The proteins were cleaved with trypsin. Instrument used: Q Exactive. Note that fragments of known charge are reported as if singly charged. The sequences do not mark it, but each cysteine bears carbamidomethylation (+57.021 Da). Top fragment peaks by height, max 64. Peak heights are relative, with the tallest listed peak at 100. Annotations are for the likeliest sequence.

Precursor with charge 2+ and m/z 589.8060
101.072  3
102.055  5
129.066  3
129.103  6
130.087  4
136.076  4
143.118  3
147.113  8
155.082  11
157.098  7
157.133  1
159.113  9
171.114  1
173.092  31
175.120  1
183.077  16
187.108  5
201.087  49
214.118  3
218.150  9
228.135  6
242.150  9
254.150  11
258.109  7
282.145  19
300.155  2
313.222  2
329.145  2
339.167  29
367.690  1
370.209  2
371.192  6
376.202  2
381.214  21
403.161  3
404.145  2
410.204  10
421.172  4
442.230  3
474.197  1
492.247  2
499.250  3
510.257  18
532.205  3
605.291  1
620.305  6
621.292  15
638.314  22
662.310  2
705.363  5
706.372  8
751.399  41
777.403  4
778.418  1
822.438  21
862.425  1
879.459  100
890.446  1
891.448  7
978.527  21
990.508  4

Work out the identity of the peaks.
mz,ion
101.07,immonium Q
102.06,a1
129.07,int GA
129.10,y1-H2O
130.09,y1-NH3
136.08,immonium Y
143.12,int AV-CO
147.11,y1
157.10,int VG
171.11,int AV
173.09,a2
183.08,b2-H2O
201.09,b2
218.15,y2
228.14,int AVG
242.15,int LQ
258.11,int QE
282.15,b3-H2O
300.16,b3
339.17,b4-H2O
367.69,y6-NH3++
370.21,int GALQ
371.19,int LQE
376.20,y6++
381.21,y3
403.16,int QEY-H2O
410.20,b5-H2O
421.17,int QEY
442.23,int ALQE
492.25,y4-H2O
510.26,y4
620.31,y5-H2O
621.29,y5-NH3
638.31,y5
751.40,y6
822.44,y7
862.43,y8-NH3
879.46,y8
978.53,y9

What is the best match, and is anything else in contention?
EAVGALQEYAK (near certain, 99%)

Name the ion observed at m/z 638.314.
The ion observed at m/z 638.314 is y5. It represents the last 5 residues (QEYAK), charge 1+.

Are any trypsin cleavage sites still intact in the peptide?
Zero missed sites.

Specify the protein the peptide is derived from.
Kinesin-like protein (Tb10.61.1750, Q388B7), residues 348 to 358.